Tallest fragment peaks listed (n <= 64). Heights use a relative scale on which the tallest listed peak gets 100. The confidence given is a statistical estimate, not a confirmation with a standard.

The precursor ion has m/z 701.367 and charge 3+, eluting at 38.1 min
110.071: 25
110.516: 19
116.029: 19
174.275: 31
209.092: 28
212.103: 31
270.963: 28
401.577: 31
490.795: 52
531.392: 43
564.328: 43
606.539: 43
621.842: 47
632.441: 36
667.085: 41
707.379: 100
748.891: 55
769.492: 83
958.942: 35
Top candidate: (tmtpro)-IITHPNFNGNTLDNDI (80%) or something unlisted (20%)
Neutral mass: 2101.079 Da
Labelled peaks:
110.071,imm. H
212.103,internal PN
490.795,b6^2
531.392,b2
564.328,b7^2
632.441,b3
748.891,b11-NH3^2
769.492,b4

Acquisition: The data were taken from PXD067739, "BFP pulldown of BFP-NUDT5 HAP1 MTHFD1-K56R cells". The sample was sourced from Homo sapiens. Proteins were proteolysed with trypsin. Precursors were fragmented using HCD; instrument: Orbitrap Fusion Lumos.